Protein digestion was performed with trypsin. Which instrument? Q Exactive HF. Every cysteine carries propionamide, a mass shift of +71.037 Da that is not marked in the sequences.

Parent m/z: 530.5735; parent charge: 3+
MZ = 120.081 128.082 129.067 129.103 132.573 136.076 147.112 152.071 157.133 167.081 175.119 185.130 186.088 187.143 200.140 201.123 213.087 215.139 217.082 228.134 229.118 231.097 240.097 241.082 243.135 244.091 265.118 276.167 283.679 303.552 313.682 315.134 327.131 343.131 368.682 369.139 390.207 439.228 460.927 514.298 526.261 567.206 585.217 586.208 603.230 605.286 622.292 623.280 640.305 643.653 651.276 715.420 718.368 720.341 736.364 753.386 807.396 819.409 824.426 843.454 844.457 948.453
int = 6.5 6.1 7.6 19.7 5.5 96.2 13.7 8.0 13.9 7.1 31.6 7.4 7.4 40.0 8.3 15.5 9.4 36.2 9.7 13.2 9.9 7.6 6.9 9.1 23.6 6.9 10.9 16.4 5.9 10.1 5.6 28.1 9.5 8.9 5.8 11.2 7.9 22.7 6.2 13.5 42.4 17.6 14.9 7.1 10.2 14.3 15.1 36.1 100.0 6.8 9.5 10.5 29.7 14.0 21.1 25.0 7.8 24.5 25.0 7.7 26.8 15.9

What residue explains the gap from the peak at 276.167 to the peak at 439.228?
The distance between the peaks is 163.061, which fits the residue mass of tyrosine (Y), 163.063.

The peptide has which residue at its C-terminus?
Arginine, R.

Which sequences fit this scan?
EEQDTYALNSYTR - 0.99

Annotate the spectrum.
136.076: Imm-Y
157.133: internal-AL-CO
175.119: y1
185.130: internal-AL
200.140: internal-LN-CO
217.082: internal-DT
228.134: internal-LN
231.097: a2
241.082: b2-H2O
244.091: internal-QD
265.118: internal-TY
276.167: y2
368.682: y6-NH3^2
369.139: b3-H2O
439.228: y3
526.261: y4
585.217: b5-H2O
603.230: b5
622.292: y5-H2O
623.280: y5-NH3
640.305: y5
736.364: y6-NH3
753.386: y6
807.396: y7-NH3
824.426: y7

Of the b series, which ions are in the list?
b5.

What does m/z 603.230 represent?
m/z 603.230 is labelled b5, which refers to the first 5 residues (EEQDT), charge 1+.

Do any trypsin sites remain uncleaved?
No site was missed.